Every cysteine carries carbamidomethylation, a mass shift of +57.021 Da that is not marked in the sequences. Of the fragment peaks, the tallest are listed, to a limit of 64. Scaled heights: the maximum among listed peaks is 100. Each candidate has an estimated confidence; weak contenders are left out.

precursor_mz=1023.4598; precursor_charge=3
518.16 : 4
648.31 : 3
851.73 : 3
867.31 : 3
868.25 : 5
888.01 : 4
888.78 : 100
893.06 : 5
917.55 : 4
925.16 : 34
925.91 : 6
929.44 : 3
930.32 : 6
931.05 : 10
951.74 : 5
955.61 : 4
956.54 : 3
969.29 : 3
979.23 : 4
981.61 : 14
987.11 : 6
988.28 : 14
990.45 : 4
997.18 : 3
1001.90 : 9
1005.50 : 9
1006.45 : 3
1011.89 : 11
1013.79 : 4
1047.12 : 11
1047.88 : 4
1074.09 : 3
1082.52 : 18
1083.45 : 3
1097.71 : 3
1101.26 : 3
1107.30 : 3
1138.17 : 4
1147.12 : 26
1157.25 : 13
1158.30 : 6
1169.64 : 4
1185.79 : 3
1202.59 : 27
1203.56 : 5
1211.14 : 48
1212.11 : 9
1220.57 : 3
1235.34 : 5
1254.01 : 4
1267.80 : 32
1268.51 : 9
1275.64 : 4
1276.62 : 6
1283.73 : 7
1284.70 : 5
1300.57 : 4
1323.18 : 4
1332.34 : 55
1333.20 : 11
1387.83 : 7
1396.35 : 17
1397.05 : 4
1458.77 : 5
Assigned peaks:
888.78,y21^3
1332.34,y21^2
1211.14,y19^2
925.16,y14^2
1267.80,y20^2
1202.59,b19^2 or b10-H2O
1147.12,y18^2
1082.52,y17^2
1396.35,y22^2
981.61,y15^2
1047.12,y16^2
931.05,y22^3
1458.77,y11
929.44,y7
1220.57,b10
Sequence: YNQEIQEAMIFENHYTQYTM(+15.99)ETLR (99%)
Mods: oxidation on M20; Calculated monoisotopic mass: 3067.3692 Da; Error: -3.8 ppm; Share of listed intensity explained: 61%; Backbone bonds with an ion: 11 of 23; Protein's organism: Magallana gigas; Measured neutral mass: 3067.358 Da

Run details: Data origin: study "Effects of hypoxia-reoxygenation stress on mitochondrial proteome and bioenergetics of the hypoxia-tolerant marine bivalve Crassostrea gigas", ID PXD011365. Biological source: Magallana gigas. Recorded for this sample: material: gill mitochondria; extract: phosphoprotein-enriched mitochondrial proteins. Protease used: trypsin. Expect fragment mass errors of up to 0.5 m/z.